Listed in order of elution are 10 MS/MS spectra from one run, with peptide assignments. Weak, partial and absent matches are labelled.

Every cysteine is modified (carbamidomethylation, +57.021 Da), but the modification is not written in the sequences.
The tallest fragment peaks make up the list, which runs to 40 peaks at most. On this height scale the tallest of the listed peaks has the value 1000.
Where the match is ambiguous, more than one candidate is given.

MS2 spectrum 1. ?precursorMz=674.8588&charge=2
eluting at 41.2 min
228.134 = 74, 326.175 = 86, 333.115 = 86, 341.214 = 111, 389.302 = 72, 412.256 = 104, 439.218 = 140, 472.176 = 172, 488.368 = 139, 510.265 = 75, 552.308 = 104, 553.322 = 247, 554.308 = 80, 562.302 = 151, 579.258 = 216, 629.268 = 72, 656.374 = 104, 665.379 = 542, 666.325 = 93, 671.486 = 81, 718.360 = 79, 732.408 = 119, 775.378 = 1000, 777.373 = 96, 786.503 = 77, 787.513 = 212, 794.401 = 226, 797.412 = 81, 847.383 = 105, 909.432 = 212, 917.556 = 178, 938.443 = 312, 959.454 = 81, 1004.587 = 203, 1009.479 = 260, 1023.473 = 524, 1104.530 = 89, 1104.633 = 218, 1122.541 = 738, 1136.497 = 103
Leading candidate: LIVNDNQLYEK (secure)
Fragment assignments: 439.218: y3 +YEK, 552.308: y4 +L, 794.401: y6 +NQ, 909.432: y7 +D, 1023.473: y8 +N, 1122.541: y9 +V, 797.412: b7, 777.373: y6-17, 1104.530: y9-18, 472.176: int. NDNQ

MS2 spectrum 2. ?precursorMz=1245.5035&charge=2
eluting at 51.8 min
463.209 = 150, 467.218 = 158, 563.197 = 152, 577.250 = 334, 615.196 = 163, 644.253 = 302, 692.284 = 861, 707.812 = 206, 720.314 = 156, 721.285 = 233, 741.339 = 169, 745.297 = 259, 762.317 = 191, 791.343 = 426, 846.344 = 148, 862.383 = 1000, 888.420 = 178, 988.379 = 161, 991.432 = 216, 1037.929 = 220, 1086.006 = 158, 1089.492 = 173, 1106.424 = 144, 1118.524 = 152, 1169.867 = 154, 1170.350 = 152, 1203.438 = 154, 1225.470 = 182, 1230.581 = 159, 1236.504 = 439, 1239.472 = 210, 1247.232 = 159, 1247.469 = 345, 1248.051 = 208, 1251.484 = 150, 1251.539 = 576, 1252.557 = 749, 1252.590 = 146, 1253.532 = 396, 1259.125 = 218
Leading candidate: no peptide assigned

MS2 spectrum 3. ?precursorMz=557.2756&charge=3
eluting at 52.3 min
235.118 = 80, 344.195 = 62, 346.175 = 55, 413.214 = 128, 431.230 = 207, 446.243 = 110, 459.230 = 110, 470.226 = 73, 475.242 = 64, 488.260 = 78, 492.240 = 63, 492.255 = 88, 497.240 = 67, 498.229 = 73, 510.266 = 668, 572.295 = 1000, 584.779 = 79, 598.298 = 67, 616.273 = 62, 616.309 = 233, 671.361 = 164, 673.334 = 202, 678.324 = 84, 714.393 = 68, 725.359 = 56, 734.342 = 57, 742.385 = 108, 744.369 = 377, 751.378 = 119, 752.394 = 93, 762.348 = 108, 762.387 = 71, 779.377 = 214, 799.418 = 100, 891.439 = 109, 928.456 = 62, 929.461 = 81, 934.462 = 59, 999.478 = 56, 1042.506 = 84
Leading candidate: no peptide assigned

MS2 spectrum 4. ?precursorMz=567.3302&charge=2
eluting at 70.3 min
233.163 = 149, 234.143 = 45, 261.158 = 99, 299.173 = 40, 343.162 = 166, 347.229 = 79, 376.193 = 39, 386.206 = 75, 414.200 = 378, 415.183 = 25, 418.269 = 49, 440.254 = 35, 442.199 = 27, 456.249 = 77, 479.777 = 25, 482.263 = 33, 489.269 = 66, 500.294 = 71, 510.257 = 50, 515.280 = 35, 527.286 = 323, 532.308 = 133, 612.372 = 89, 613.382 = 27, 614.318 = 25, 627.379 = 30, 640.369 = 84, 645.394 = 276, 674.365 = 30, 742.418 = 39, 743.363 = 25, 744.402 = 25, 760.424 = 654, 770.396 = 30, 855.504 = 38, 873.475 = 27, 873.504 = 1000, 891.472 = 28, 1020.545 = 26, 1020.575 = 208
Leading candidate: LFLDINAISK (secure)
Fragment assignments: 234.143: y2 +SK, 347.229: y3 +I, 418.269: y4 +A, 532.308: y5 +N, 645.394: y6 +I, 760.424: y7 +D, 873.504: y8 +L, 1020.575: y9 +F, 261.158: b2 +LF, 489.269: b4 +LD, 515.280: y5-17, 627.379: y6-18, 742.418: y7-18, 855.504: y8-18, 770.396: b7-17, 233.163: a2, 299.173: int. INA, 343.162: int. DIN, 386.206: int. NAIS, 414.200: int. DINA, 456.249: int. LDIN

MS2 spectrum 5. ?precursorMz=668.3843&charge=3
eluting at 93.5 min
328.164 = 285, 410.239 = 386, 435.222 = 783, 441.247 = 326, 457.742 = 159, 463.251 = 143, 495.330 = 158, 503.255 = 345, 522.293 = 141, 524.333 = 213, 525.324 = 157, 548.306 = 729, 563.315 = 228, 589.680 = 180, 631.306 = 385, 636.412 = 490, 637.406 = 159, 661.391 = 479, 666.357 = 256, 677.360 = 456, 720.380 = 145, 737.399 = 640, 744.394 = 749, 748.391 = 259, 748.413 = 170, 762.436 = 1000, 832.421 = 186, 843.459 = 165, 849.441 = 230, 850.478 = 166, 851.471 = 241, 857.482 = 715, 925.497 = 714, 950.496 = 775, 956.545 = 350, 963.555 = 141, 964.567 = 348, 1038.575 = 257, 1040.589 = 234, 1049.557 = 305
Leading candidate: no reliable match
Part of the spectrum fits: IPEYLQIVVTTANSLSTR, charge 3, m/z 669.04; its peaks: 563.315: y5, 677.360: y6, 744.394: b6, 748.391: y7, 849.441: y8, 857.482: b7, 950.496: y9, 956.545: b8, 1049.557: y10

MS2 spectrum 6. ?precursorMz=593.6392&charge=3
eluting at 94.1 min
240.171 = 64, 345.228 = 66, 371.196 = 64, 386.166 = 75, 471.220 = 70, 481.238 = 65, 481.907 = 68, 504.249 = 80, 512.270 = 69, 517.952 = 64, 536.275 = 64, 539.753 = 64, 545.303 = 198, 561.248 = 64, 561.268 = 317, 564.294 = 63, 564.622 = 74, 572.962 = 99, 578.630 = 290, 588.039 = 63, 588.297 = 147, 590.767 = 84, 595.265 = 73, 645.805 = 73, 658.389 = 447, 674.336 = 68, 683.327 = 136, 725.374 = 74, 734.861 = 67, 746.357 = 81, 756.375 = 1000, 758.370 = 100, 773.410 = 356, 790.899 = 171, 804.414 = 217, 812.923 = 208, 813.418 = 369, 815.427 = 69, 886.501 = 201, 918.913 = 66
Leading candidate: unassigned

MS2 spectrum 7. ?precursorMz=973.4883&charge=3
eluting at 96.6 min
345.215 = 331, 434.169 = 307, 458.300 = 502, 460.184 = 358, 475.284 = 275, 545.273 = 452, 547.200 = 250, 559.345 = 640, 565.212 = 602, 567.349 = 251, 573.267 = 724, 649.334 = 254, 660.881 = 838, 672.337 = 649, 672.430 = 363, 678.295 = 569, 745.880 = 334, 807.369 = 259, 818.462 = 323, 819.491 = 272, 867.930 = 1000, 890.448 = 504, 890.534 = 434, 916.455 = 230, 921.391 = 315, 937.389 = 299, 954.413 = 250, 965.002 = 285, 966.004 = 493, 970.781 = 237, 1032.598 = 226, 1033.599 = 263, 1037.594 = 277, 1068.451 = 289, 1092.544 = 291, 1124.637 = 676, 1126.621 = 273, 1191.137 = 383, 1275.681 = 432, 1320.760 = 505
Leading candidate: no peptide assigned

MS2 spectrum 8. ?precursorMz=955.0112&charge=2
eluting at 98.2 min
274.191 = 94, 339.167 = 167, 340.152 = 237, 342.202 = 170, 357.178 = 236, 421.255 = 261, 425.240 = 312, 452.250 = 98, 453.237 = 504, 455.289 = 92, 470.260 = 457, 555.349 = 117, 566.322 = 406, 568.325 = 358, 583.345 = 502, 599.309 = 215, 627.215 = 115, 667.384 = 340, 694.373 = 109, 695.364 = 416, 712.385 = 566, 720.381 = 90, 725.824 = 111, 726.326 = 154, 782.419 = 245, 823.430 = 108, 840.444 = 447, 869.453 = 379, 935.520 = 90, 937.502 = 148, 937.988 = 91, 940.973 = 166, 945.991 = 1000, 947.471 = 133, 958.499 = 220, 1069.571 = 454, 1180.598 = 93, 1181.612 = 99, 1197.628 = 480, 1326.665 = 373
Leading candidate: no confident match

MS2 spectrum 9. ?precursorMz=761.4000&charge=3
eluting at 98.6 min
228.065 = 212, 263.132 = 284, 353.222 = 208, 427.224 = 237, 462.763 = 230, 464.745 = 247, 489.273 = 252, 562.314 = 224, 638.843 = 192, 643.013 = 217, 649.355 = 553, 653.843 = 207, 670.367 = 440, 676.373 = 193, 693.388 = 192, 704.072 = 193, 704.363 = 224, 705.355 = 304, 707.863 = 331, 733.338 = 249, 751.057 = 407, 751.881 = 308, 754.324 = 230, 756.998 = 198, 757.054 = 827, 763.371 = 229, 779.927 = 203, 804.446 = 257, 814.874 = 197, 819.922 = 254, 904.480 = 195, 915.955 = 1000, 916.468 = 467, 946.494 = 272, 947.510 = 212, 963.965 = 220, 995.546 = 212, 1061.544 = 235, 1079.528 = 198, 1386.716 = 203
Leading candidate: unknown

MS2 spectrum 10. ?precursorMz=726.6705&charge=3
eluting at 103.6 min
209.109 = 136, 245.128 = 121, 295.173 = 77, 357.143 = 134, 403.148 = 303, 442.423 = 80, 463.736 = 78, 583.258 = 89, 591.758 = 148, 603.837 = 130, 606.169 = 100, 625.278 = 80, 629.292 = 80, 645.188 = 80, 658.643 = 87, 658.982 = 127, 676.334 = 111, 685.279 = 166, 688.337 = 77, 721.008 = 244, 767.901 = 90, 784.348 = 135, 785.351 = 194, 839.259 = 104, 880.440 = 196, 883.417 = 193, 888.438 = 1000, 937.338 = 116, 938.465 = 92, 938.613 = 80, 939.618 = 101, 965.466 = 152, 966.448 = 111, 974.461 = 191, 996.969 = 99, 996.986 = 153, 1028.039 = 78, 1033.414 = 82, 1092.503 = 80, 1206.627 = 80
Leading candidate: no peptide assigned

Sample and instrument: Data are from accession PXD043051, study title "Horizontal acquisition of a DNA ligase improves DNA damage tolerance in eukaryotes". Derived from Adineta vaga. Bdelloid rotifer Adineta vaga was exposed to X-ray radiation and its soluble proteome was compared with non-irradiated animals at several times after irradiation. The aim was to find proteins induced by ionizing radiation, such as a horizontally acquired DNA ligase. Proteolytic enzyme: trypsin. Recorded on timsTOF Pro.